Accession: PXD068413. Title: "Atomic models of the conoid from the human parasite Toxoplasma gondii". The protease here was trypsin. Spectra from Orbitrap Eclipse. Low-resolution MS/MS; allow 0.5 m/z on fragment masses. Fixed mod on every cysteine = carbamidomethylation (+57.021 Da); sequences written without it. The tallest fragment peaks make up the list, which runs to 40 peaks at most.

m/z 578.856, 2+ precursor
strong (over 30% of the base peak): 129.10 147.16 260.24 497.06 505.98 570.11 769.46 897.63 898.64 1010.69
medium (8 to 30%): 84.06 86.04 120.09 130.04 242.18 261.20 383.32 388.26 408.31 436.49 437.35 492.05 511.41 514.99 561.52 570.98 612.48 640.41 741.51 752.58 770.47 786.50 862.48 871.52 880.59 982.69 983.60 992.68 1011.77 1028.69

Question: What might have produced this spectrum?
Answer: {"RILQEEKLK": "very high"}

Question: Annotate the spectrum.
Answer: 86.04 -> L/I immonium, 129.10 -> a1, 147.16 -> y1, 242.18 -> y2-H2O or a2, 260.24 -> y2, 383.32 -> b3, 388.26 -> y3, 505.98 -> b8(2+), 511.41 -> b4, 570.11 -> prec-H2O(2+), 640.41 -> b5, 741.51 -> a6, 769.46 -> b6, 770.47 -> b6 M+1, 880.59 -> b7-NH3, 897.63 -> b7, 898.64 -> b7 M+1, 982.69 -> a8 or y8-H2O, 992.68 -> b8-H2O, 1010.69 -> b8, 1011.77 -> b8 M+1

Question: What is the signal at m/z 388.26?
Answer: m/z 388.26 is y3: the last 3 residues (KLK), charge 1+.

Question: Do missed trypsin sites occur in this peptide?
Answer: 2 in total, after R1 and K7.

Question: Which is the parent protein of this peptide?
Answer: Myosin H (TGME49_243250, A0A125YQD4), residues 1050 to 1058.